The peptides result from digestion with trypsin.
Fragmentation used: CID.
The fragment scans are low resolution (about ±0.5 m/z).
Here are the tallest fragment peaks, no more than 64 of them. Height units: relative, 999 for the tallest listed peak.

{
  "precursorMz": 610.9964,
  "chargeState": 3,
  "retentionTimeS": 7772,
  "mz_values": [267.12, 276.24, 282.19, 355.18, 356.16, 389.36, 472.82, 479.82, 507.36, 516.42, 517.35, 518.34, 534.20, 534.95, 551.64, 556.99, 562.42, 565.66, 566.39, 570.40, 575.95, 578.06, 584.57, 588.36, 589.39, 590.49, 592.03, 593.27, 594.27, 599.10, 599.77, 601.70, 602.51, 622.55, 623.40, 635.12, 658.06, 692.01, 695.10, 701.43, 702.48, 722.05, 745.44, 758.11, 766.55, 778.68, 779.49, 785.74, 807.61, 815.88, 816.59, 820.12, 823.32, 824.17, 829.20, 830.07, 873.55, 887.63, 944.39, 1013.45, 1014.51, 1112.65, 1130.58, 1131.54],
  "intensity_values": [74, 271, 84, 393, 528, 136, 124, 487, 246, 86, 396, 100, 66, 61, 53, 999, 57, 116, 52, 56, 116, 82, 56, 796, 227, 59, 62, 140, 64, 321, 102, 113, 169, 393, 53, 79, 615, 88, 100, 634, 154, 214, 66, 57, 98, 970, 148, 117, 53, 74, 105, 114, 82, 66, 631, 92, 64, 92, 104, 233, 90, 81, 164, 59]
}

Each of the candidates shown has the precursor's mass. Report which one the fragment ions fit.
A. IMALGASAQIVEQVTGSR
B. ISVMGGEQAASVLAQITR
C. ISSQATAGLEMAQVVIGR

Answer: B
A count of matched b and y ions gives 4 for A, 12 for B and 5 for C.

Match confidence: 99%
Marked peaks: 556.99 [b12-H2O(2+)]; 778.68 [b16(2+)]; 588.36 [y5]; 701.43 [y6]; 829.20 [b17(2+)]; 658.06 [b14(2+)]; 479.82 [y9(2+)]; 517.35 [y4]; 622.55 [b13(2+)]; 276.24 [y2]; 589.39 [y5+i]; 722.05 [b15(2+)]; 1130.58 [b12]; 702.48 [y6+i]; 389.36 [y3]; 472.82 [b10(2+)]; 820.12 [b17-H2O(2+)]; 944.39 [b10]; 518.34 [y4+i]; 766.55 [y15(2+)]; 887.63 [y8]; 692.01 [y14-H2O(2+)]; 516.42 [b11(2+)]; 282.19 [b3-H2O]; 815.88 [y16(2+)]; 873.55 [b9]; 1131.54 [b12+i]